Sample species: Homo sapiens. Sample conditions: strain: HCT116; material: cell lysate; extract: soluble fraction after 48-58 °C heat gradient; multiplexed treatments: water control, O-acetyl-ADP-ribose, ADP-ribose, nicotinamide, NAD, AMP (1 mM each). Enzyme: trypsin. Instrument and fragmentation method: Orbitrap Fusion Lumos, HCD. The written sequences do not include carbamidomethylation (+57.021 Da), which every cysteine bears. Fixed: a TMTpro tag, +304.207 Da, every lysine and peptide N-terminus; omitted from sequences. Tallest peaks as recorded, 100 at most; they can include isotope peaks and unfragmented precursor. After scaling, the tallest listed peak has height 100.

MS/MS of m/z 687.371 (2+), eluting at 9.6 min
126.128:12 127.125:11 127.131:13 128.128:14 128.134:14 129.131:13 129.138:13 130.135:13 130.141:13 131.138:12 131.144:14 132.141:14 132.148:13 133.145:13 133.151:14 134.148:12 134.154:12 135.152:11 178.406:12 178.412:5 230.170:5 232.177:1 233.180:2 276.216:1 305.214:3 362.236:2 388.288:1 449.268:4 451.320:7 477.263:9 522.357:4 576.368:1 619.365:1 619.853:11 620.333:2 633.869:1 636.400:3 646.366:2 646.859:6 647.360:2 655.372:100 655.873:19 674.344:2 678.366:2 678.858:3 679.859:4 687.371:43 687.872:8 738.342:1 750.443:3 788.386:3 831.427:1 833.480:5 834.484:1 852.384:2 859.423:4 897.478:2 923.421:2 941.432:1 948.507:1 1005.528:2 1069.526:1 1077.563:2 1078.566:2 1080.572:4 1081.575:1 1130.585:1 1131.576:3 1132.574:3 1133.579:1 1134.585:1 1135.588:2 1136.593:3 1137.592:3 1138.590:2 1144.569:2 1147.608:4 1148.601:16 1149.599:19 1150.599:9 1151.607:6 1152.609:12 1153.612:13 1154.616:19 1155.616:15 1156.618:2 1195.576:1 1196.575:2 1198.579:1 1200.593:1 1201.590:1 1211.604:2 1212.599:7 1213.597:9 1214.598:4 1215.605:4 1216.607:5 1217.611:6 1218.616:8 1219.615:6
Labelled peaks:
451.320  y1 +K
522.357  y2 +A
636.400  y3 +N
750.443  y4 +N
897.478  y5 +M[+15.9949]
362.236  b1 +G
477.263  b2 +D
738.342  b4 +M[+15.9949]N
852.384  b5 +N
923.421  b6 +A
833.480  y5-CH4SO
948.507  y6-CH4SO
674.344  b4-CH4SO
788.386  b5-CH4SO
859.423  b6-CH4SO
449.268  a2
655.372  parent-CH4SO^2+
678.366  parent-H2O^2+
678.858  parent-NH3^2+
687.371  parent^2+
305.214  tag ion
126.128  reporter ion
127.125  reporter ion
127.131  reporter ion
128.128  reporter ion
128.134  reporter ion
129.131  reporter ion
129.138  reporter ion
130.135  reporter ion
130.141  reporter ion
131.138  reporter ion
131.144  reporter ion
132.141  reporter ion
132.148  reporter ion
133.145  reporter ion
133.151  reporter ion
134.148  reporter ion
134.154  reporter ion
135.152  reporter ion
655.873  parent-CH4SO^2+ 13C
687.872  parent^2+ 13C
834.484  y5-CH4SO 13C
Best hit: GDM[+15.9949]NNAK
P(correct): 90%
Modified residues: oxidation on M3
Elemental formula: C44[13C]14H98N12[15N]4O19S
Share of listed intensity explained: 64%
Backbone bonds with an ion: 6 of 6
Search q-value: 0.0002
Protein: Cleavage stimulation factor subunit 3 (CSTF3, Q12996)
Residues: 312-318
Order taken from the database: none